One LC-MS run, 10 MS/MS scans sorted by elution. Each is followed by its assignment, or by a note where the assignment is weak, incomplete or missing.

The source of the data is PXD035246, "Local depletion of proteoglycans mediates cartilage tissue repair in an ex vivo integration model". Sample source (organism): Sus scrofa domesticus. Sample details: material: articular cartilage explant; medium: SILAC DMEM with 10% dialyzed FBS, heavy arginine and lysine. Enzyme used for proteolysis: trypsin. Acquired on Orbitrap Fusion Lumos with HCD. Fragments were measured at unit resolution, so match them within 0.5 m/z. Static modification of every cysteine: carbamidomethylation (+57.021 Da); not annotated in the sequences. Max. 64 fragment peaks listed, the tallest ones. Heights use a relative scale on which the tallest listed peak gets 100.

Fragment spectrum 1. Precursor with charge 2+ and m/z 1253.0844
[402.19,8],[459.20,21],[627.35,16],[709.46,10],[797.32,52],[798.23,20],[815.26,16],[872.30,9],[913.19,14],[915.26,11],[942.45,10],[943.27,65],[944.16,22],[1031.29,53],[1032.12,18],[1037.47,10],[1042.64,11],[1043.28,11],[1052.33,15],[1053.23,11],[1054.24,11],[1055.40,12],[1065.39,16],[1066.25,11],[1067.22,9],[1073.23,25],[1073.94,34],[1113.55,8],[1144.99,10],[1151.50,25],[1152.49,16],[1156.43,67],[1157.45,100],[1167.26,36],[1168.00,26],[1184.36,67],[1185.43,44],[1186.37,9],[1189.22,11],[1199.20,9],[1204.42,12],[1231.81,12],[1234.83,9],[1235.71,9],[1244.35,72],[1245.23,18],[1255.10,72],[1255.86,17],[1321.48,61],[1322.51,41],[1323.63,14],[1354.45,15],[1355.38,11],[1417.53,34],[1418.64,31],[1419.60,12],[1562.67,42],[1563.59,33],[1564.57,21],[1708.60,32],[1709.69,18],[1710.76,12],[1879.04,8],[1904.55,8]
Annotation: y(4) at 402.19, y(5) +G at 459.20, y(7) +PA at 627.35, y(9) +P(+15.99)G at 797.32, y(13) at 1151.50, y(15) +P(+15.99)G at 1321.48, y(18) +P(+15.99)GA at 1562.67, y(27)²⁺ at 1167.26, b(9) at 815.26, b(10) +G at 872.30, b(11) +A at 943.27, b(14) +P(+15.99)GA at 1184.36, b(16) +P(+15.99)G at 1354.45, b(20) at 1708.60, b(25)²⁺ at 1052.33, y(12)-NH3 at 1037.47, a(11) at 915.26, precursor-H2O²⁺ at 1244.35, b(11) M+1 at 944.16, y(13) M+1 at 1152.49, b(14) M+1 at 1185.43, y(15) M+1 at 1322.51, b(16) M+1 at 1355.38, y(18) M+1 at 1563.59, b(20) M+1 at 1709.69
Likeliest peptide: GDRGETGAAGAP(+15.99)GAP(+15.99)GPP(+15.99)GSP(+15.99)GPAGPTGK - 0.40
Neutral mass: 2504.154 Da

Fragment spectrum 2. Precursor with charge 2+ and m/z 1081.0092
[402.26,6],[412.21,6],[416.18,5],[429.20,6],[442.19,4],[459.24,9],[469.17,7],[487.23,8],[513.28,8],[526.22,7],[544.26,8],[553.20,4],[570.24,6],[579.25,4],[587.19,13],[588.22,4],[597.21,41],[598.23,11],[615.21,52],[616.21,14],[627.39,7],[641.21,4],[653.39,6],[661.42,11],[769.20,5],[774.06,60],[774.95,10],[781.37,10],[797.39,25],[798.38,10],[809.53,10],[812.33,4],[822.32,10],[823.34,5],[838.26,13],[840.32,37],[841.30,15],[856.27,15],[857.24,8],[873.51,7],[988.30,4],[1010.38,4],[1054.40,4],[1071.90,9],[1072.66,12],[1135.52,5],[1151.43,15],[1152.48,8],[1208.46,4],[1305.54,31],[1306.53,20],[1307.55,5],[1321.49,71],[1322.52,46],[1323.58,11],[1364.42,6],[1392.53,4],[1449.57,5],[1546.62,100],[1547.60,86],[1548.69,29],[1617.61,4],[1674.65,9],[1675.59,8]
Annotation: y(4) at 402.26, y(5) +G at 459.24, y(7) +PA at 627.39, y(9) +P(+15.99)G at 797.39, y(12) +P(+15.99)GS at 1054.40, y(13) +P at 1151.43, y(14) +G at 1208.46, y(15) +P(+15.99) at 1321.49, y(15)²⁺ at 661.42, y(16) +A at 1392.53, y(18) +PG at 1546.62, y(18)²⁺ at 774.06, y(19) +A at 1617.61, y(19)²⁺ at 809.53, y(20) +G at 1674.65, y(20)²⁺ at 838.26, y(21)²⁺ +A at 873.51, b(5) at 416.18, b(6) +A at 487.23, b(7) +G at 544.26, b(8) +A at 615.21, b(10) +PG at 769.20, b(11) +A at 840.32, b(13) +P(+15.99)G at 1010.38, b(17) at 1364.42, y(5)-NH3 at 442.19, y(6)-NH3 at 513.28, b(6)-H2O at 469.17, b(7)-H2O at 526.22, b(8)-H2O at 597.21, b(11)-H2O at 822.32, a(8) at 587.19, a(11) at 812.33, precursor-H2O²⁺ at 1071.90, b(8)-H2O M+1 at 598.23, b(8) M+1 at 616.21, y(9) M+1 at 798.38, b(11)-H2O M+1 at 823.34, b(11) M+1 at 841.30, y(13) M+1 at 1152.48, y(15) M+1 at 1322.52, y(18) M+1 at 1547.60, y(20) M+1 at 1675.59
Likeliest peptide: GETGAAGAPGAP(+15.99)GPP(+15.99)GSP(+15.99)GPAGPTGK - 0.70
Neutral mass: 2160.004 Da

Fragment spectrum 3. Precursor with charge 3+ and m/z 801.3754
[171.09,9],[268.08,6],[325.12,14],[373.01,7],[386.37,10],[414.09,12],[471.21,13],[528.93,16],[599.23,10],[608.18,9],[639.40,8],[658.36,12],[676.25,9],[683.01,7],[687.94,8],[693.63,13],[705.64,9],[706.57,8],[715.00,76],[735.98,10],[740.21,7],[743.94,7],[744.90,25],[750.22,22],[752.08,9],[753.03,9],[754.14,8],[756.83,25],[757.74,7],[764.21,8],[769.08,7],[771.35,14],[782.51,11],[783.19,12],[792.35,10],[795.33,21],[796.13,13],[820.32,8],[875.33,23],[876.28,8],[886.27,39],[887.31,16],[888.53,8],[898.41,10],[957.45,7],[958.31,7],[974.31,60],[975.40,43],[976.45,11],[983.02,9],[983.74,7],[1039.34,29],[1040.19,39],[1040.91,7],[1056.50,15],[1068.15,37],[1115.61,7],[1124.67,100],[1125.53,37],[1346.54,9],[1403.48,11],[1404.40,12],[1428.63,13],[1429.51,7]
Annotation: y(4) at 414.09, y(5) +G at 471.21, y(6) +K at 599.23, y(8) +GD at 771.35, y(8)²⁺ at 386.37, y(9) +D at 886.27, y(11) +GI at 1056.50, y(14)²⁺ +GSD at 658.36, y(15) +P(+15.99) at 1428.63, y(15)²⁺ at 715.00, y(16)²⁺ +V at 764.21, y(19)²⁺ +PP(+15.99)G at 898.41, y(21)²⁺ +P(+15.99)G at 983.02, y(23)²⁺ +GP(+15.99) at 1068.15, y(24)²⁺ +P(+15.99) at 1124.67, y(25)³⁺ +P at 782.51, b(3) +GPP(+15.99) at 268.08, b(4) +G at 325.12, b(7) +P(+15.99)P(+15.99)G at 608.18, b(10) +PP(+15.99)G at 875.33, b(11) +V at 974.31, b(15) at 1346.54, b(16) +G at 1403.48, y(24)-H2O²⁺ at 1115.61, y(11)²⁺ or y(17)³⁺ at 528.93, y(22)³⁺ or b(16)-H2O²⁺ at 693.63, precursor-H2O³⁺ at 795.33, b(10) M+1 at 876.28, y(9) M+1 at 887.31, b(11) M+1 at 975.40, b(16) M+1 at 1404.40, y(15) M+1 at 1429.51
Likeliest peptide: GPP(+15.99)GP(+15.99)P(+15.99)GPP(+15.99)GVP(+15.99)GSDGIDGDKGPP(+15.99)GK - 0.55; or GP(+15.99)PGP(+15.99)P(+15.99)GPP(+15.99)GVP(+15.99)GSDGIDGDKGPP(+15.99)GK - 0.05
Neutral mass: 2401.104 Da

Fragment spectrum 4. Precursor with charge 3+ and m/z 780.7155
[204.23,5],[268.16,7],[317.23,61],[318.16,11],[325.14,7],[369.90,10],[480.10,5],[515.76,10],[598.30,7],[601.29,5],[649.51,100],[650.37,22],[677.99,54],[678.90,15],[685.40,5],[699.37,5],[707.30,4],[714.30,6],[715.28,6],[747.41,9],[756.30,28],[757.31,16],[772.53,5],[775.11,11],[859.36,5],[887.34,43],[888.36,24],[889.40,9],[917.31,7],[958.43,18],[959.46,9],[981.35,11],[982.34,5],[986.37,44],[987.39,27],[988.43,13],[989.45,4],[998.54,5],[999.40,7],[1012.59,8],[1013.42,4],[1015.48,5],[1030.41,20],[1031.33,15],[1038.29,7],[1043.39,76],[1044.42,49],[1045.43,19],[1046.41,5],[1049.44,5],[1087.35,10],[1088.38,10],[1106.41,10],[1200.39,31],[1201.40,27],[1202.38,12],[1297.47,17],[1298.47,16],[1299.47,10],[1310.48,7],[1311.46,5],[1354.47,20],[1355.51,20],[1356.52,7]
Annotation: y(3) +P(+15.99)GK at 317.23, y(4) +Y at 480.10, y(7) +PP(+15.99)G at 747.41, y(9) +P(+15.99)G at 917.31, y(10) +P(+15.99) at 1030.41, y(10)²⁺ at 515.76, y(11) +G at 1087.35, y(12) +P(+15.99) at 1200.39, y(13) +P at 1297.47, y(13)²⁺ at 649.51, y(14) +G at 1354.47, y(14)²⁺ at 677.99, b(6) at 598.30, b(7) +T at 699.37, b(8) +G at 756.30, b(9) +M at 887.34, b(10) +V at 986.37, b(11) +G at 1043.39, b(14) +PP(+15.99)G at 1310.48, b(21)²⁺ at 1012.59, b(2)-H2O at 268.16, a(9) at 859.36, a(10) at 958.43, a(11) at 1015.48, b(8) M+1 at 757.31, b(9) M+1 at 888.36, b(10) M+1 at 987.39, y(10) M+1 at 1031.33, b(11) M+1 at 1044.42, y(12) M+1 at 1201.40, y(13) M+1 at 1298.47, b(14) M+1 at 1311.46, y(14) M+1 at 1355.51
Likeliest peptide: REALGATGMVGPP(+15.99)GP(+15.99)P(+15.99)GPP(+15.99)GYP(+15.99)GK - 0.70
Neutral mass: 2339.125 Da

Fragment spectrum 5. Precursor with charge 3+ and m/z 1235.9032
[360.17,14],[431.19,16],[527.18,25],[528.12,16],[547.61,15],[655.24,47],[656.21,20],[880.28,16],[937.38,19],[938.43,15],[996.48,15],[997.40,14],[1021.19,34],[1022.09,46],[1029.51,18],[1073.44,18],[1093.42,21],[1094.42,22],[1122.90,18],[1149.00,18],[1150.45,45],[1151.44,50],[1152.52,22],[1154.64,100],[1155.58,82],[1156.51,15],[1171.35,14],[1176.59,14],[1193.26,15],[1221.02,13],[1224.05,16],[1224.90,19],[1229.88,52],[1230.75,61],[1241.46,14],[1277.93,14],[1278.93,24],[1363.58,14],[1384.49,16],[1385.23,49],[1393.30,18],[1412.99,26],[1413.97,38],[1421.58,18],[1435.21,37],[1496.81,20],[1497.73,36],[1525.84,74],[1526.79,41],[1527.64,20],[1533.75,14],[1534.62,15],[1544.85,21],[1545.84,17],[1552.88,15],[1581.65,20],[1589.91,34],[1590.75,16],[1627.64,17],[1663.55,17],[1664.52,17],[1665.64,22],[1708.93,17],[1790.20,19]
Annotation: y(3) +GQR at 360.17, y(4) +A at 431.19, y(10) at 996.48, y(11) +P at 1093.42, y(12) +G at 1150.45, y(23)²⁺ at 1094.42, y(24)²⁺ +G at 1122.90, y(29)²⁺ at 1385.23, y(30)²⁺ +G at 1413.97, y(32)²⁺ +PA at 1497.73, y(33)²⁺ +G at 1525.84, y(34)²⁺ +Q at 1589.91, y(38)³⁺ at 1193.26, b(6) at 527.18, b(7) +Q at 655.24, b(10) +GPA at 880.28, b(11) +G at 937.38, b(27)²⁺ at 1221.02, b(28)²⁺ +D at 1278.93, precursor-H2O³⁺ at 1229.88, b(7) M+1 at 656.21
Likeliest peptide: AGDP(+15.99)GLQGPAGPP(+15.99)GEKGEPGEDGPSGPDGPP(+15.99)GPQGLAGQR - 0.30
Neutral mass: 3704.688 Da

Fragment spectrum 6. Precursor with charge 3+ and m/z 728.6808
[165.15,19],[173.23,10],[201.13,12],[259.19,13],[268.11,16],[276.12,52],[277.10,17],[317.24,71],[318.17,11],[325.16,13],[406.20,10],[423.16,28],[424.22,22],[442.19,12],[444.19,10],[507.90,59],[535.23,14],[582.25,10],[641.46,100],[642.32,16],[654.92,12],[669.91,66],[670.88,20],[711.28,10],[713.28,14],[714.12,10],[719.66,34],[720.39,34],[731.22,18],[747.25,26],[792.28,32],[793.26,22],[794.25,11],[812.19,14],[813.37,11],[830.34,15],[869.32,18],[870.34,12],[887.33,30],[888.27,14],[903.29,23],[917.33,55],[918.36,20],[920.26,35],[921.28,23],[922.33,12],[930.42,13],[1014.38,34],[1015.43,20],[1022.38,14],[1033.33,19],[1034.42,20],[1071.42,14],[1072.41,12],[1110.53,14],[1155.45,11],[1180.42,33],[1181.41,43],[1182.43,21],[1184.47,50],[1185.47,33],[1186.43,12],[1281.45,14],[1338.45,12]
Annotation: y(3) +P(+15.99)GK at 317.24, y(7) at 747.25, y(9) +P(+15.99)G at 917.33, y(10) +P at 1014.38, y(10)²⁺ at 507.90, y(11) +G at 1071.42, y(12) +P(+15.99) at 1184.47, b(2) +EA at 201.13, b(5) +LGA at 442.19, b(8) +TGM at 731.22, b(9) +V at 830.34, b(10) +G at 887.33, b(16)²⁺ at 719.66, b(7)-H2O at 582.25, b(8)-H2O at 713.28, b(10)-H2O at 869.32, b(10)-H2O M+1 at 870.34, b(10) M+1 at 888.27, y(9) M+1 at 918.36, y(10) M+1 at 1015.43, y(11) M+1 at 1072.41, y(12) M+1 at 1185.47
Likeliest peptide: EALGATGMVGP(+15.99)P(+15.99)GPP(+15.99)GPP(+15.99)GYP(+15.99)GK - 0.65
Neutral mass: 2183.021 Da

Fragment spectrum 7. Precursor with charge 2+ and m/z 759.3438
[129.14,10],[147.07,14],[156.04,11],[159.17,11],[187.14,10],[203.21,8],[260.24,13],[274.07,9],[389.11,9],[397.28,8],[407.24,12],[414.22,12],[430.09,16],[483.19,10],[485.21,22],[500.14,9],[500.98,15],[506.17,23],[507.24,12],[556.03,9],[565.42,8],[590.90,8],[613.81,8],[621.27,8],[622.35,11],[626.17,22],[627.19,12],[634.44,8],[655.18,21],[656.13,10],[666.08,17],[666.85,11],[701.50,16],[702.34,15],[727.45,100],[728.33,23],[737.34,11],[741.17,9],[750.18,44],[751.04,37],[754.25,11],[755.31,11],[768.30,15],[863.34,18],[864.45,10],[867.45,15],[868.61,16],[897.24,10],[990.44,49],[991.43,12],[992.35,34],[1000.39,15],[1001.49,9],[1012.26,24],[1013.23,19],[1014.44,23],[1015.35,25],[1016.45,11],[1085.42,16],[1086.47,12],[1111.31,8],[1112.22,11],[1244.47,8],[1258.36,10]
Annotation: y(1) +K at 147.07, y(2) +L at 260.24, y(3) +M(+15.99) at 407.24, y(4) +V at 506.17, y(5) +D at 621.27, y(7) +IE at 863.34, y(8) +H at 1000.39, y(9)²⁺ +Q(+0.98) at 565.42, y(10) +D at 1244.47, b(3) +DAS at 274.07, b(6) +DQ(+0.98)H at 655.18, b(7) +I at 768.30, b(8) +E at 897.24, b(9) +D at 1012.26, b(10) +V at 1111.31, b(11) +M(+15.99) at 1258.36, b(5)-H2O at 500.14, b(4) or y(3)-H2O at 389.11, b(5)-NH3 or y(8)²⁺ at 500.98, b(6) M+1 at 656.13, y(7) M+1 at 864.45, y(8) M+1 at 1001.49, b(9) M+1 at 1013.23
Likeliest peptide: DASDQ(+0.98)HIEDVM(+15.99)LK - 0.98
Share of listed intensity explained: 29%; From protein: Collagen type IX alpha 2 chain (COL9A2, A0A4X1VU67); Protein's organism: Sus scrofa; Neutral mass: 1516.673 Da; Residues the ladder does not order: D1-S3

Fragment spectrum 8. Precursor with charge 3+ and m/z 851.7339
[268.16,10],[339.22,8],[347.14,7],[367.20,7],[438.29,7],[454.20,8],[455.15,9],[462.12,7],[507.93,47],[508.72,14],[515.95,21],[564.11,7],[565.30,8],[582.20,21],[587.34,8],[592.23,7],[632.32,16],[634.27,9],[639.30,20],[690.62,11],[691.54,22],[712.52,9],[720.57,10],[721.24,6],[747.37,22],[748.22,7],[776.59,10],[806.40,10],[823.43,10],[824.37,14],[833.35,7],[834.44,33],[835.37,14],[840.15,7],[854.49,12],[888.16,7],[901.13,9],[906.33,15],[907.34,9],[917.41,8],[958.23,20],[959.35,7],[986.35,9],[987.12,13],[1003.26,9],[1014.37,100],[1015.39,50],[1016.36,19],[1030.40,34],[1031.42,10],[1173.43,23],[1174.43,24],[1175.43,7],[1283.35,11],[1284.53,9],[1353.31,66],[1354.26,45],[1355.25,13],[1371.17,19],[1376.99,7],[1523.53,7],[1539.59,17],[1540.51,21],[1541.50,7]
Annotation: y(3) +GDR at 347.14, y(4) +D at 462.12, y(6) +GI at 632.32, y(7) +D at 747.37, y(9) +GI at 917.41, y(10) +P at 1014.37, y(10)²⁺ at 507.93, y(13) +P(+15.99)GV at 1283.35, y(14)²⁺ +P at 690.62, y(17)²⁺ +PP(+15.99)G at 824.37, y(20)²⁺ +PP(+15.99)G at 958.23, b(3) +GPP(+15.99) at 268.16, b(5) +GE at 454.20, b(6) +Q at 582.20, b(7) +G at 639.30, b(10) +PP(+15.99)G at 906.33, b(11) +P at 1003.26, b(13) +P(+15.99)G at 1173.43, b(13)²⁺ at 587.34, b(16)²⁺ +PP(+15.99)G at 721.24, b(17) +V at 1539.59, b(6)-H2O at 564.11, b(6)-NH3 at 565.30, y(21)²⁺ or b(11)-NH3 at 986.35, y(7) M+1 at 748.22, b(10) M+1 at 907.34, y(10) M+1 at 1015.39, y(13) M+1 at 1284.53
Likeliest peptide: GPP(+15.99)GEQGPP(+15.99)GPP(+15.99)GPP(+15.99)GVPGIDGIDGDR - 0.45; or GPP(+15.99)GEQGPP(+15.99)GPP(+15.99)GP(+15.99)PGVPGIDGIDGDR - 0.10; or GPP(+15.99)GEQGP(+15.99)PGPP(+15.99)GPP(+15.99)GVPGIDGIDGDR - 0.05
Neutral mass: 2552.180 Da

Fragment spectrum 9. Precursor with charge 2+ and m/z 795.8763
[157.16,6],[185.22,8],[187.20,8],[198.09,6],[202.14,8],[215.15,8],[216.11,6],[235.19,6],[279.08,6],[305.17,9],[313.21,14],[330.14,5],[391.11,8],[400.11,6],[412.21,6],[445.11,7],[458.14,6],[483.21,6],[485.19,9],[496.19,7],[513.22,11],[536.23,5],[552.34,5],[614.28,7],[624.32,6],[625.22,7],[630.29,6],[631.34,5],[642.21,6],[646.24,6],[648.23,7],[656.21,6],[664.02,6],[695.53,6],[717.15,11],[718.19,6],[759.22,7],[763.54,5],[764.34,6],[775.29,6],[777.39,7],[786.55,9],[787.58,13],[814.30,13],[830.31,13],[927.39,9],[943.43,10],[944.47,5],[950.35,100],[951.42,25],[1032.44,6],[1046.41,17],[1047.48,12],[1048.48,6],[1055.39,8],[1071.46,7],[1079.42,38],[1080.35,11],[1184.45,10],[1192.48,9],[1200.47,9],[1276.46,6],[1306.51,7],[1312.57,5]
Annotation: y(3) +SAK(+8.01) at 313.21, y(4) +V at 412.21, y(5) +A at 483.21, y(6) +M at 614.28, y(8) +AE at 814.30, y(9) +L at 927.39, y(10) +Q at 1055.39, y(11) +E at 1184.45, y(12) +Q at 1312.57, b(2) +M(+15.99)M at 279.08, b(4) +QE at 536.23, b(5) +Q at 664.02, b(6) +L at 777.39, b(5)-H2O at 646.24, b(6)-H2O at 759.22, b(7)-H2O at 830.31, precursor-H2O²⁺ at 786.55, precursor-NH3²⁺ at 787.58
Likeliest peptide: M(+15.99)MQEQLAEMAVSAK(+8.01) - 0.55; or MM(+15.99)QEQLAEMAVSAK(+8.01) - 0.30; or MMQEQLAEM(+15.99)AVSAK(+8.01) - 0.15
From protein: Collagen type IX alpha 2 chain (COL9A2, A0A4X1VU67); Protein's organism: Sus scrofa; Neutral mass: 1589.738 Da

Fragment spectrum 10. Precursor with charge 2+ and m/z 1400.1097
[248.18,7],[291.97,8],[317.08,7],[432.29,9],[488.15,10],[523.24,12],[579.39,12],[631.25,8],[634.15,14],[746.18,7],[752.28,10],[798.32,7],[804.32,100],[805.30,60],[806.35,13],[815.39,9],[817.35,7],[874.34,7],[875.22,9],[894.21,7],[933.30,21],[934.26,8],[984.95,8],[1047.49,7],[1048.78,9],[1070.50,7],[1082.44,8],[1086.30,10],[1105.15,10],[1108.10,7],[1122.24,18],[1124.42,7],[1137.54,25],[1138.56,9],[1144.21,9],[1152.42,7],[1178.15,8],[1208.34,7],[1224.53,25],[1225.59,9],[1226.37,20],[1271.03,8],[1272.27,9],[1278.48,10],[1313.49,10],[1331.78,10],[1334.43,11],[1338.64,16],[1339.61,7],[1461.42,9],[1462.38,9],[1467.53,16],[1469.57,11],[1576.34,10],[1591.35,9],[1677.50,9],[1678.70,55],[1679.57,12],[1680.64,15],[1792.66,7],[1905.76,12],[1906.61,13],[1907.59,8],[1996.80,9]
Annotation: y(3) +GLK at 317.08, y(4) +D at 432.29, y(5) +F at 579.39, y(8) +PGA at 804.32, y(11) +GFE at 1137.54, y(12) +S at 1224.53, y(13) +N at 1338.64, y(14) +E at 1467.53, y(16) +PL at 1677.50, y(19) +GGN at 1905.76, b(5) at 634.15, b(7) +EM at 894.21, b(10) +GGN at 1122.24, b(13) +PLE at 1461.42, b(6)-NH3 at 746.18, b(10)-NH3 at 1105.15, y(9) or b(8)-H2O at 933.30, y(8) M+1 at 805.30, y(11) M+1 at 1138.56, y(12) M+1 at 1225.59, y(13) M+1 at 1339.61, b(13) M+1 at 1462.38, y(19) M+1 at 1906.61
Likeliest peptide: NMN(+0.98)CIEMGGNPLENSGFEPGAFDGLK - 0.45; or N(+0.98)MNCIEMGGNPLENSGFEPGAFDGLK - 0.40
Neutral mass: 2798.205 Da